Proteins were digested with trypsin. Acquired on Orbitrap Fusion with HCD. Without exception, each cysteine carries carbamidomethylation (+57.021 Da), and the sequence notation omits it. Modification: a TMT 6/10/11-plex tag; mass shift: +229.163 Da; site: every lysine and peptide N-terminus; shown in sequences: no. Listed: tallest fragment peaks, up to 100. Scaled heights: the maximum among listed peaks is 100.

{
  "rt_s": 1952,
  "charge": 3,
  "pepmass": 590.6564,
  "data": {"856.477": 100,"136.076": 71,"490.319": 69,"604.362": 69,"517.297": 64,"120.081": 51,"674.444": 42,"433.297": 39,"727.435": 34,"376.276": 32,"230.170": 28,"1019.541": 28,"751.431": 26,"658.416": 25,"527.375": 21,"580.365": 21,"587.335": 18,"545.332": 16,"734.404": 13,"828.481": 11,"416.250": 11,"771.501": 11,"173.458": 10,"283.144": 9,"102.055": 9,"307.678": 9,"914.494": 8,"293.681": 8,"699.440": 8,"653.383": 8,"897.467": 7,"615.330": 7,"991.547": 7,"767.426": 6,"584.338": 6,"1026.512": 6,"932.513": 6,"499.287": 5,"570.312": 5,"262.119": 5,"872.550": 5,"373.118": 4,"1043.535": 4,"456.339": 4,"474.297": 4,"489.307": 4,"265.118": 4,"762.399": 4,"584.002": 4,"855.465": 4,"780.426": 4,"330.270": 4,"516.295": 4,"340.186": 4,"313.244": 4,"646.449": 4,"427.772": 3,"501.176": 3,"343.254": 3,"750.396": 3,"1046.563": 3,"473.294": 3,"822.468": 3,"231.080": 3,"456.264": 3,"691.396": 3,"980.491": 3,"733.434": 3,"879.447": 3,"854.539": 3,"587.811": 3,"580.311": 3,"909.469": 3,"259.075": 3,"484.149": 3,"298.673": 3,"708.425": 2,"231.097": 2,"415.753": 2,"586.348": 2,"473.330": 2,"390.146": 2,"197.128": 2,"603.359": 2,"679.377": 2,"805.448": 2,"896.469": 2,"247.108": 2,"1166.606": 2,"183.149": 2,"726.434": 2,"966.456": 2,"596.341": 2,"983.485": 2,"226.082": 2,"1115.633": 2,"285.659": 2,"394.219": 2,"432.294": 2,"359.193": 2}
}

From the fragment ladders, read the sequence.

At charge 3+, a precursor m/z of 590.6564 gives a neutral mass of 1768.947 Da.

Beginning at water plus a proton (19.018), read the y ions from the C-terminus:
y1 376.276: +357.258 = K(+229.16)
y2 490.319: +114.043 = N
y3 604.362: +114.043 = N
y4 751.431: +147.069 = F
y5 914.494: +163.063 = Y
y6 1043.535: +129.041 = E
MH+ - last y ion: 726.42 = an unresolved gap

Stepping through the b ions from the N-terminus, beginning from a proton (1.007):
b1 416.250: +415.243 = W with the terminal +229.16
b2 517.297: +101.047 = T
b4 727.435: +210.138 = perhaps L/I + P (order unknown)
b5 856.477: +129.042 = E
b6 1019.541: +163.064 = Y
b7 1166.606: +147.065 = F
Delta (MH+ - H2O - last b): 585.34 = an unresolved gap

The steps fix WT(210.138 Da)EYFNNK, where a mass stands for residues that they leave open.

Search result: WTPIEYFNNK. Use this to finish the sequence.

210.138 = PI (calculated 210.137)
The whole peptide comes to 1768.955 Da, against 1768.947 measured.

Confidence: 90%
Assignments:
- 376.276: y1
- 490.319: y2
- 604.362: y3
- 751.431: y4
- 914.494: y5
- 1043.535: y6
- 416.250: b1
- 517.297: b2
- 727.435: b4
- 856.477: b5
- 1019.541: b6
- 1166.606: b7
- 473.294: y2-NH3
- 586.348: y3-H2O
- 587.335: y3-NH3
- 734.404: y4-NH3
- 897.467: y5-NH3
- 1026.512: y6-NH3
- 499.287: b2-H2O
- 596.341: b3-H2O
- 489.307: a2
- 699.440: a4
- 828.481: a5
- 991.547: a6
- 262.119: internal FN
- 340.186: internal PIE
- 102.055: imm. E
- 120.081: imm. F
- 136.076: imm. Y
- 230.170: tag ion